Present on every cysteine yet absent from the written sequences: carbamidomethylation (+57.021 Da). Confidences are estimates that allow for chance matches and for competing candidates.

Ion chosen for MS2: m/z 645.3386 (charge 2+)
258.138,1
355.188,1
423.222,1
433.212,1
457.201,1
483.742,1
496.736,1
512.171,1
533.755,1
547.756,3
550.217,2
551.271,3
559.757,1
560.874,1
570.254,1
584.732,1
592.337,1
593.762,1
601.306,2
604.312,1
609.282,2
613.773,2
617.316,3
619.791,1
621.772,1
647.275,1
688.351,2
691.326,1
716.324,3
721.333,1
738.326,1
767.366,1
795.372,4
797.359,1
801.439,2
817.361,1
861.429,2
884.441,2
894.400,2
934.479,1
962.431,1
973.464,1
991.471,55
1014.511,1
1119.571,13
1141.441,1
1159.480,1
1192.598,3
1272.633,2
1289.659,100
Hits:
- GLKPVGEADFEK - 0.99
Modified residues: none
Chemical formula: C58H92N14O19
Error: -2.8 ppm
Explained intensity: 74%
Backbone bonds with an ion: 7 of 11
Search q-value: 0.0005
From protein: VLRF1 domain-containing protein (PDIGIT_LOCUS10048, A0A9W4UKZ5)
Residues: 99-110
Precursor neutral mass: 1288.663 Da
Stretches of unproven order: G1-L2, V5-G6, A8-D9, E11-K12
Interpreted peaks: 423.22: y(3); 551.27: y(10)-18^2+; 609.28: y(5); 738.33: y(6); 894.40: y(8); 973.46: y(9)-18; 991.47: y(9); 1014.51: b(10); 1119.57: y(10); 1289.66: p

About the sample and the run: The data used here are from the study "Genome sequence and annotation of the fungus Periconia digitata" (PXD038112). The sample derives from Periconia digitata. Sample conditions: strain: Y3 (CNCM I-4278); material: mycelium. Proteolysis: trypsin. Mass spectrometer used: timsTOF Pro.